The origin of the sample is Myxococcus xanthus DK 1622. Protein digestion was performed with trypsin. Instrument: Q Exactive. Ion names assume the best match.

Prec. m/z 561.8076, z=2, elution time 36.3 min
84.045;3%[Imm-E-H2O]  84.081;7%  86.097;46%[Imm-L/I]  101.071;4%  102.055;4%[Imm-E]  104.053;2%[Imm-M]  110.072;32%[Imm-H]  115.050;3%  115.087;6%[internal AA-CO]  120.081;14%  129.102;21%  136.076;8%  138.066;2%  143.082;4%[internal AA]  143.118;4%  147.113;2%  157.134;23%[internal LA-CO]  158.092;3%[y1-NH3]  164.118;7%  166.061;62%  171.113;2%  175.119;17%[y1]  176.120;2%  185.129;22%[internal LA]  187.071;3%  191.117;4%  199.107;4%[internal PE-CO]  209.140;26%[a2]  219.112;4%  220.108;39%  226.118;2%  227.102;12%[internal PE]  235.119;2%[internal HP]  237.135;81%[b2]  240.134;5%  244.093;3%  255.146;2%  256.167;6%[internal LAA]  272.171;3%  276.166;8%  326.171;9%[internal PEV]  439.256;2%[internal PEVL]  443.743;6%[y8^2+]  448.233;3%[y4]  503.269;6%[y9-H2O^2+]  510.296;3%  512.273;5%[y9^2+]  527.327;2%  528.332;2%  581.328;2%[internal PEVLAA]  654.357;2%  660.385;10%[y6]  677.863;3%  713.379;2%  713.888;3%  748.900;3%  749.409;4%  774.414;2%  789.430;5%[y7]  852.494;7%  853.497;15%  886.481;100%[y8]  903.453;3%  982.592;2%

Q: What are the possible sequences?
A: VHPEVLAAMR
Estimated confidence: very strong, 99%
Not ruled out: none found

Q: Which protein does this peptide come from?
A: Arsenate reductase (MXAN_0575, Q1DET0), residues 44 to 53.

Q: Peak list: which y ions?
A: y1, y4, y6, y7, y8 and y9.

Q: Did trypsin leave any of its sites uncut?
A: No missed cleavages.